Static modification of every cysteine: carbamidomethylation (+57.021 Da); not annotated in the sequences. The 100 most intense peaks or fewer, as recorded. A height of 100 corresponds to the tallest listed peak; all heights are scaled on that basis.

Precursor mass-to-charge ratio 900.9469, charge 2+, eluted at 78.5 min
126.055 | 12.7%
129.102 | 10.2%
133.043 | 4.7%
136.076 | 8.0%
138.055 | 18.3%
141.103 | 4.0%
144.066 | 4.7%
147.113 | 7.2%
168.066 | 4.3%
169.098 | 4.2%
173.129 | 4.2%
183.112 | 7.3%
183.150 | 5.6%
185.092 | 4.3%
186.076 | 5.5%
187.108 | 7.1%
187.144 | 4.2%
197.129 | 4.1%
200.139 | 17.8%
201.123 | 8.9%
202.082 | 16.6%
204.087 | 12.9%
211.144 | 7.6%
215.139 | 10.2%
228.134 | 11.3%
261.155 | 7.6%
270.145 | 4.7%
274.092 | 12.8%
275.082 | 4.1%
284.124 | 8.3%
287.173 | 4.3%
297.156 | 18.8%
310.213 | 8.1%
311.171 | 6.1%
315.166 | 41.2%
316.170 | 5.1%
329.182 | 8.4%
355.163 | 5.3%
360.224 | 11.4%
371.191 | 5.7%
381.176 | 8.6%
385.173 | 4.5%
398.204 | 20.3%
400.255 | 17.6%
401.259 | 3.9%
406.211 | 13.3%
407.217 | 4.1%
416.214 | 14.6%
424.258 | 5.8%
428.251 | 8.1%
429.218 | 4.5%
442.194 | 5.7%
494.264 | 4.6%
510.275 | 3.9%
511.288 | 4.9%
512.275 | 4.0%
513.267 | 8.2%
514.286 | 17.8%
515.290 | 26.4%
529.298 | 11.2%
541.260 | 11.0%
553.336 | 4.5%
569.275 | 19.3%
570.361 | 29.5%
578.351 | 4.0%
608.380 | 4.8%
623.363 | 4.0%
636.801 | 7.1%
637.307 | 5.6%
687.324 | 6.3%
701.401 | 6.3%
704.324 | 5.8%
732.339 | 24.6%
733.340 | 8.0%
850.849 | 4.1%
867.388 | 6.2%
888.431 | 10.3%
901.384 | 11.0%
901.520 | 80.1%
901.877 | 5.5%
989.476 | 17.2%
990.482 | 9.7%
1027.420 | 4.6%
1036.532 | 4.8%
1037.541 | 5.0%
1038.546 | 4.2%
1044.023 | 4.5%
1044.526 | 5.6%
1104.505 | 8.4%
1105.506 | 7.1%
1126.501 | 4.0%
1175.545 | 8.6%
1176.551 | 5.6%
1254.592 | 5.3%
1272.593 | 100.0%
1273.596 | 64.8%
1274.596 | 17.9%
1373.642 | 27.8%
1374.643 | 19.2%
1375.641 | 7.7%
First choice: ISNITPADTGVYYCVK
Confidence in the match: almost certain
Calculated monoisotopic mass: 1799.8764 Da
Precursor mass error: +1.6 ppm
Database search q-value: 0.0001
Observed mass: 1799.879 Da
Order not fixed by the main ion series: I1-S2, G10-V11, C14-V15
Annotation: 129.102 (y1-H2O) | 133.043 (imm. C(cam)) | 136.076 (imm. Y) | 141.103 (PA-CO internal) | 147.113 (y1) | 169.098 (PA internal) | 173.129 (a2) | 183.112 (b2-H2O) | 187.144 (IT-CO internal) | 197.129 (IT-H2O internal) | 200.139 (NI-CO internal) | 201.123 (b2) | 202.082 (SN internal) | 215.139 (IT internal) | 228.134 (NI internal) | 270.145 (TPA internal) | 284.124 (PAD internal) | 287.173 (a3) | 297.156 (b3-H2O) | 311.171 (NIT-H2O internal) | 315.166 (b3) | 316.170 (b3+i) | 329.182 (NIT internal) | 385.173 (TPAD internal) | 400.255 (a4) | 401.259 (a4+i) | 406.211 (y3) | 407.217 (y3+i) | 416.214 (SNIT internal) | 428.251 (b4) | 442.194 (PADTG internal) | 511.288 (b5-H2O) | 512.275 (b5-NH3) | 529.298 (b5) | 541.260 (PADTGV internal) | 569.275 (y4) | 636.801 (y11^2) | 637.307 (y11^2+i) | 687.324 (y12^2) | 732.339 (y5) | 733.340 (y5+i) | 888.431 (y7) | 989.476 (y8) | 990.482 (y8+i) | 1104.505 (y9) | 1105.506 (y9+i) | 1175.545 (y10) | 1176.551 (y10+i) | 1254.592 (y11-H2O) | 1272.593 (y11) | 1273.596 (y11+i) | 1274.596 (y11+2i) | 1373.642 (y12) | 1374.643 (y12+i) | 1375.641 (y12+2i)

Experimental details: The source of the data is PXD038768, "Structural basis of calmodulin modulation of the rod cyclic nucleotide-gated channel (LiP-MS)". Source organism: Bos taurus. Recorded for this sample: material: rod outer segment membranes. The sample was digested using trypsin. The instrument in this experiment was Orbitrap Exploris 480; ions were fragmented by HCD.